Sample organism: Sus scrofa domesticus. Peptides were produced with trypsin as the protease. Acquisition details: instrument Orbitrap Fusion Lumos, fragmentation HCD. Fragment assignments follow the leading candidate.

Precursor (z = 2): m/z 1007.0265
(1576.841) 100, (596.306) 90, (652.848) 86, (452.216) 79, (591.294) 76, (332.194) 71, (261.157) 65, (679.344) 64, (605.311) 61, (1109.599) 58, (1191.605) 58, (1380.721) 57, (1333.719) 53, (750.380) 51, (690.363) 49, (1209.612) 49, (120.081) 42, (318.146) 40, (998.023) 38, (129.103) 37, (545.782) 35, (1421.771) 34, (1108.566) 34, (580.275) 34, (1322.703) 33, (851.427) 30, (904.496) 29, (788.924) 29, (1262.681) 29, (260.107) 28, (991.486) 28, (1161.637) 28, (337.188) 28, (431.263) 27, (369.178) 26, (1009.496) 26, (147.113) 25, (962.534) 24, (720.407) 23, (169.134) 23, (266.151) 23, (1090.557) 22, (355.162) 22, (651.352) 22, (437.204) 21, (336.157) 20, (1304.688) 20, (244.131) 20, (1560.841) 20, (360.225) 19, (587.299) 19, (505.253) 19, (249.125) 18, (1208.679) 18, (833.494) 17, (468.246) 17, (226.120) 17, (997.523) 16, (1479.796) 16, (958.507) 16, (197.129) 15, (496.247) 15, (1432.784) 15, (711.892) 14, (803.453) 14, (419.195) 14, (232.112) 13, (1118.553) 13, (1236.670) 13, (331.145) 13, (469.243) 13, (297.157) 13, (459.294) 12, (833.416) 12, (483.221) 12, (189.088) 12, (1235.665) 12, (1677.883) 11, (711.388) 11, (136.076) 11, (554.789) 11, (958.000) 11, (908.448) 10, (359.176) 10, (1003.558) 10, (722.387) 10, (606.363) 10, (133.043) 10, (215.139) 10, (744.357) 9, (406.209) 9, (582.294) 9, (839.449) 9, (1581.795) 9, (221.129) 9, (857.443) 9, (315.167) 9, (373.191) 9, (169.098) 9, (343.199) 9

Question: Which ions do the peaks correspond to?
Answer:
- 147.113: y1 +K
- 360.225: y3 +NV
- 459.294: y4 +V
- 606.363: y5 +F
- 720.407: y6 +N
- 833.494: y7 +L
- 962.534: y8 +E
- 1109.599: y9 +F
- 1208.679: y10 +V
- 1380.721: y12 +GD
- 1479.796: y13 +V
- 1576.841: y14 +P
- 788.924: y14^2
- 1677.883: y15 +T
- 839.449: y15^2
- 189.088: b2 +TS
- 336.157: b3 +F
- 437.204: b4 +T
- 129.103: y1-H2O
- 343.199: y3-NH3
- 318.146: b3-H2O
- 419.195: b4-H2O
- 998.023: p-H2O^2
- 369.178: int(PVGD)
- 468.246: int(PVGDV)
- 120.081: imm. F

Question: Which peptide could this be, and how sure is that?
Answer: {"TSFTPVGDVFELNFVNVK": 0.95}

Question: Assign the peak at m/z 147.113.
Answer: m/z 147.113: y1, the last residue (K), charge 1+.

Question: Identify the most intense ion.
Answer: m/z 1576.841, ion y14, the last 14 residues (PVGDVFELNFVNVK), charge 1+.